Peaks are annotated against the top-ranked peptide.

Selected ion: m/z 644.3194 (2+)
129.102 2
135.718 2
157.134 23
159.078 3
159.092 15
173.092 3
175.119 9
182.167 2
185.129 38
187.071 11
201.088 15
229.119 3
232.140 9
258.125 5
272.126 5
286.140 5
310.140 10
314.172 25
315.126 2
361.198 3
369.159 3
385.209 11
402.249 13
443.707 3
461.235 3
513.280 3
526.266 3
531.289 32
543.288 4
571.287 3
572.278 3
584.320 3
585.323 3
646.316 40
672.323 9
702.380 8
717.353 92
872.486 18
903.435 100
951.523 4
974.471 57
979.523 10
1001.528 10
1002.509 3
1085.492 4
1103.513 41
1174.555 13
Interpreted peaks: [(175.12, "y1"), (232.14, "y2"), (402.25, "y4"), (531.29, "y5"), (646.32, "y6"), (717.35, "y7"), (903.44, "y8"), (974.47, "y9"), (1103.51, "y10"), (1174.56, "y11"), (185.13, "b2"), (314.17, "b3"), (385.21, "b4"), (571.29, "b5"), (513.28, "y5-H2O"), (443.71, "y8-NH3^2"), (157.13, "a2"), (159.08, "int(AD-CO)"), (173.09, "int(AE-CO)"), (187.07, "int(AD)"), (201.09, "int(AE)"), (258.13, "int(AW)"), (272.13, "int(AEA)"), (159.09, "immonium W")]
Peptide candidates:
  LAEAWADEAVGR: 99%
Modified residues: none
Molecular formula: C56H86N16O19
Theoretical neutral mass: 1286.6255 Da
Mass error: -1.0 ppm
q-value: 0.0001
Protein match: Very long-chain specific acyl-CoA dehydrogenase, mitochondrial (LOC113500974, A0A7E5WBC8)
Protein positions: 583-594
Taxon: Trichoplusia ni
Measured neutral mass: 1286.624 Da
Residues the ladder does not order: A9-V10

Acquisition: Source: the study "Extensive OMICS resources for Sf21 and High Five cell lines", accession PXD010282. The study's record names Spodoptera frugiperda and Trichoplusia ni. Sample conditions: strain: High Five; material: cells; extract: tryptic peptides, high pH reversed-phase prefractionated; method: MaxQuant Andromeda peak list, HCD FTMS. The protease used was trypsin. These are deconvoluted peaks, so an ion of higher charge, the precursor included, can appear at its 1+ m/z.